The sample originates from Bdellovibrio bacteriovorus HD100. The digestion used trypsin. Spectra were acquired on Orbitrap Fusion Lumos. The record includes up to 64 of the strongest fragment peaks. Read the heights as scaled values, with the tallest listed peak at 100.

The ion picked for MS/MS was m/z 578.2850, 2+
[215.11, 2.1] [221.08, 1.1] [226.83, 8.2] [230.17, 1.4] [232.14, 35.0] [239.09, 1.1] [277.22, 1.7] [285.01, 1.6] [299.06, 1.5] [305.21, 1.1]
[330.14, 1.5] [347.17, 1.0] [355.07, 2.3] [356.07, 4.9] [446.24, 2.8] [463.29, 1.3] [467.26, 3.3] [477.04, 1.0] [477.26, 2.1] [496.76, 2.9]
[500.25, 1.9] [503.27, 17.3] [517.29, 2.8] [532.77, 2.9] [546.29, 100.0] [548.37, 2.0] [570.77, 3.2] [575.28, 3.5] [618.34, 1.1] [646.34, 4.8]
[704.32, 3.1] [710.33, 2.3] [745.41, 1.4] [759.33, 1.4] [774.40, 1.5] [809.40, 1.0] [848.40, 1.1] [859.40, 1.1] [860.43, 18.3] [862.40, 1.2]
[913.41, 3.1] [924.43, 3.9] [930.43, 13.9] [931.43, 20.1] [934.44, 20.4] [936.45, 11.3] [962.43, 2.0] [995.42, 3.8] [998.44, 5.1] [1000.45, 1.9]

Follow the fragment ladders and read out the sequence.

Taking the precursor at m/z 578.2850 with its charge of 2+, we get a neutral mass of 1154.555 Da.

Take water plus a proton (19.018) as the start and read the y series from the C-terminus:
y2 232.14: +213.12 = maybe G + R, or N + V; order not shown
y3 347.17: +115.03 = D
y4 446.24: +99.07 = V
y5 575.28: +129.04 = E
y6 704.32: +129.04 = E
The gap from the last y ion to the whole peptide (MH+) is 451.24, which corresponds to M(+15.99) with the terminal +304.21

b ladder, read from the N-terminal end, beginning with a proton (1.007):
b 710.33: +709.32 = a gap of unknown composition
b 809.40: +99.07 = V
b 924.43: +115.03 = D
From the last b ion to the whole peptide (MH+ - H2O): 213.12 = maybe G + R, or N + V; order not shown

That gives [+304.2071]-M[+15.9949]EEVD(213.12 Da); these steps do not settle the rest.

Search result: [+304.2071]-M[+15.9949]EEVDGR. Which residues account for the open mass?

Gap 213.12 -> GR (213.123)
The whole peptide comes to 1154.556 Da, against 1154.555 measured.

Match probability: 0.99
Fragment assignments: 232.14 = y2, 347.17 = y3, 446.24 = y4, 575.28 = y5, 704.32 = y6, 710.33 = b3, 809.40 = b4, 924.43 = b5, 215.11 = y2-NH3, 330.14 = y3-NH3, 517.29 = b2-CH4SO, 646.34 = b3-CH4SO, 860.43 = b5-CH4SO, 546.29 = precursor-CH4SO²⁺, 305.21 = tag ion